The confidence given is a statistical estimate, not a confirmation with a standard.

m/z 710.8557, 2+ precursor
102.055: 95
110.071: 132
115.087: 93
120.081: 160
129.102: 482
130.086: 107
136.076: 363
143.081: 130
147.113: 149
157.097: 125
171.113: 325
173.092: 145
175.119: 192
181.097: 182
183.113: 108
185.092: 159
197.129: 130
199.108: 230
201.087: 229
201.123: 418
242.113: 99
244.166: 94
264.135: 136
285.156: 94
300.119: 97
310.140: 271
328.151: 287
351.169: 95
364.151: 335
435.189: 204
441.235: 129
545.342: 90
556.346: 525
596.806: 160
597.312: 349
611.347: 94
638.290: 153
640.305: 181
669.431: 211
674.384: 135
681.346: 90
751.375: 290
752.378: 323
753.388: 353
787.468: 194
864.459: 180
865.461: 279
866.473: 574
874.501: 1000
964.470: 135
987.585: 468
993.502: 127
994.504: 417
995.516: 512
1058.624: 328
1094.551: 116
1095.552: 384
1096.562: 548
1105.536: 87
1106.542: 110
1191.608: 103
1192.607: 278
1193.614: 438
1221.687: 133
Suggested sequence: unassigned

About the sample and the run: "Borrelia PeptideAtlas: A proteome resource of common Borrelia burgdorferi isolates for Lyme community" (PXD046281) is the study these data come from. Sample from Borreliella burgdorferi. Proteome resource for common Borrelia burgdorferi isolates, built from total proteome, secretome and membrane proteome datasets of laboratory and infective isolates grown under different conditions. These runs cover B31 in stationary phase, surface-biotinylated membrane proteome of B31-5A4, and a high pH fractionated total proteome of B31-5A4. Sample conditions: run type: fraction series; strain: B31-5A4; extract: total proteome, high pH reversed-phase fractionation; fraction: fraction 1.